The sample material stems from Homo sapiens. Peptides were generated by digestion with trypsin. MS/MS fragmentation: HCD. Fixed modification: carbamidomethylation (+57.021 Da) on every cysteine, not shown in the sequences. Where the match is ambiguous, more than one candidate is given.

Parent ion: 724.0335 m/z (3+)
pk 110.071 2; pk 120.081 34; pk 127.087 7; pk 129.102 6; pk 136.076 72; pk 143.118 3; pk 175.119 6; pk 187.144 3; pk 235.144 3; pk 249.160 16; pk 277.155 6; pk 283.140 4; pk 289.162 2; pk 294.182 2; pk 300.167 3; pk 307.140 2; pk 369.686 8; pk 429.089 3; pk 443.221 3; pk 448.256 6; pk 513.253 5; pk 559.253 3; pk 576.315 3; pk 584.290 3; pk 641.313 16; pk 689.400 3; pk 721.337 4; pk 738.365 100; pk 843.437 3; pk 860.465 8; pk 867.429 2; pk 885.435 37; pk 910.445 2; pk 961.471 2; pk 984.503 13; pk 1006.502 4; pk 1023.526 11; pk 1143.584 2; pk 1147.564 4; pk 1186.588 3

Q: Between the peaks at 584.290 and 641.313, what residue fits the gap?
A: It works out to 57.023, which fits glycine (G) (residue mass 57.021).

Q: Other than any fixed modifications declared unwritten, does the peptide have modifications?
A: Modified: yes (carbamylation on the N-terminus).

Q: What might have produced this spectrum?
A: [+43.0058]-YIKQLGGGYYVFPGASHNR
Estimated probability: 0.99

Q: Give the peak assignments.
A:
Imm-H: 110.071
Imm-F: 120.081
Imm-Y: 136.076
y1: 175.119
y2: 289.162
y7^2+: 369.686
y8^2+: 443.221
b3: 448.256
y4: 513.253
b4: 576.315
y5: 584.290
y6: 641.313
b5: 689.400
y7-17: 721.337
y7: 738.365
b8-17: 843.437
b8: 860.465
y8-18: 867.429
y8: 885.435
y9: 984.503
b9-17: 1006.502
b9: 1023.526
y10: 1147.564
b10: 1186.588